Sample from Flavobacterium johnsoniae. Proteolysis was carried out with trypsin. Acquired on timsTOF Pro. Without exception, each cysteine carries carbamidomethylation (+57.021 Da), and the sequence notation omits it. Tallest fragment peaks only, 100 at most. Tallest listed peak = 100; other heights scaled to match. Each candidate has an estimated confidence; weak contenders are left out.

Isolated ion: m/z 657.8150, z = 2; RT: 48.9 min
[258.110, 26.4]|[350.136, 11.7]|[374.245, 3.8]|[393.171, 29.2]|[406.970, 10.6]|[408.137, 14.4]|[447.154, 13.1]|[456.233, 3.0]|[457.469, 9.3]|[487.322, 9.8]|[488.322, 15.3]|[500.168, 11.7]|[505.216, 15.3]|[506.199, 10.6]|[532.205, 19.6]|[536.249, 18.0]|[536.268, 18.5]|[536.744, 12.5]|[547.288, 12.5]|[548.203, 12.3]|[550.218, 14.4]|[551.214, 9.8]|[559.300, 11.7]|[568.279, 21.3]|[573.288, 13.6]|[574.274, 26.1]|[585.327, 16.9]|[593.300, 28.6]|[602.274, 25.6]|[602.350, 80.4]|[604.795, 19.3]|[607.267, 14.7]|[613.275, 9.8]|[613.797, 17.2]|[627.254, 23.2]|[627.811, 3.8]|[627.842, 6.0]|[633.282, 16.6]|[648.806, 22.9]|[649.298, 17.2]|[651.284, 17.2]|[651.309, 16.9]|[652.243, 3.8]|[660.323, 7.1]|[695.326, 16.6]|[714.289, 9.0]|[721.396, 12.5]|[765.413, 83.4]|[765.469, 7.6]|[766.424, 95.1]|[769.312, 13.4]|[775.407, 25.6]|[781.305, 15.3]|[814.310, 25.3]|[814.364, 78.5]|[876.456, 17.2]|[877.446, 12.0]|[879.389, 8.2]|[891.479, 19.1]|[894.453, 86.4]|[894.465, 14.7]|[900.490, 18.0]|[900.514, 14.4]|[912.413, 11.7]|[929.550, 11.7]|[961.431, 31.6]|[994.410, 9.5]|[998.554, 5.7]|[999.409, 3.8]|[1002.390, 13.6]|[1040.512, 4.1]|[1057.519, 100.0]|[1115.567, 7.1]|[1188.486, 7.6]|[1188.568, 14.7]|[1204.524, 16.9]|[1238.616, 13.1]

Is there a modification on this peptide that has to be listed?
No, there is none to report.

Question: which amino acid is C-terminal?
K, that is, lysine.

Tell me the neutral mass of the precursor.
A neutral mass of 1313.615 Da follows from (m/z − 1.00728) × 2.

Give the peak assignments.
258.11 = b3, 350.14 = int. GEY, 374.25 = y3, 408.14 = int. EYD, 487.32 = y4, 532.21 = b5-H2O, 550.22 = b5, 585.33 = y5-NH3, 602.35 = y5, 648.81 = p-H2O²⁺, 649.30 = p-NH3²⁺, 765.41 = y6, 876.46 = y7-H2O, 894.45 = y7, 1057.52 = y8

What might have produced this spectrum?
AGEYEYDINIK - near certain, 99%